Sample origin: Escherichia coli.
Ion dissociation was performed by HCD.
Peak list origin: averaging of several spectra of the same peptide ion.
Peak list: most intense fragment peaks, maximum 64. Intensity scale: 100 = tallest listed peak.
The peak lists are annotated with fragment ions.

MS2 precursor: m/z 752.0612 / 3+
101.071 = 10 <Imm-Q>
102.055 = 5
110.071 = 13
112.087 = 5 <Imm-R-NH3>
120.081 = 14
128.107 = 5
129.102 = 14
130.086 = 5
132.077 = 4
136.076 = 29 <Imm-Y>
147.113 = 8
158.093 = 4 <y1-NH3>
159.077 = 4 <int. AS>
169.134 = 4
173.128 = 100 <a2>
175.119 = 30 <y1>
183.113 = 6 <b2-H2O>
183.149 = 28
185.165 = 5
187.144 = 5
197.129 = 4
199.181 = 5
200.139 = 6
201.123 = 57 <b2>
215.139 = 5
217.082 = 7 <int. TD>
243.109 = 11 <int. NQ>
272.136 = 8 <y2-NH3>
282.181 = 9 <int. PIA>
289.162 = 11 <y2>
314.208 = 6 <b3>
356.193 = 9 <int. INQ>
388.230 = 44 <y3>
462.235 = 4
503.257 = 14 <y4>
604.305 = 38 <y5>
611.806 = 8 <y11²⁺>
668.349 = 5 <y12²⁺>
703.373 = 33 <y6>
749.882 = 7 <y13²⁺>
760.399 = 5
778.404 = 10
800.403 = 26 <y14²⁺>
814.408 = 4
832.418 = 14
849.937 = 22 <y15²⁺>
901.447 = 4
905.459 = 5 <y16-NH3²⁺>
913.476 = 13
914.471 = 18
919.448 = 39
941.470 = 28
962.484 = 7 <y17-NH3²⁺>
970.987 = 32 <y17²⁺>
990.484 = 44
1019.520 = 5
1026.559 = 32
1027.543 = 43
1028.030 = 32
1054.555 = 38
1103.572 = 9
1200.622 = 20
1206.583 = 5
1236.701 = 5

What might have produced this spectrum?
TVINQVTYLPIASEVTDVNR, carrying a sodium ion in place of a proton (+21.982 Da) at an undetermined site (high, 99%)

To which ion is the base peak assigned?
The signal at m/z 173.128 corresponds to a2, namely the first 2 residues (TV), charge 1+, minus CO.

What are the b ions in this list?
b2 and b3.

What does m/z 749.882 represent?
The peak at m/z 749.882 is the ion y13²⁺, which here means the last 13 residues (YLPIASEVTDVNR), charge 2+.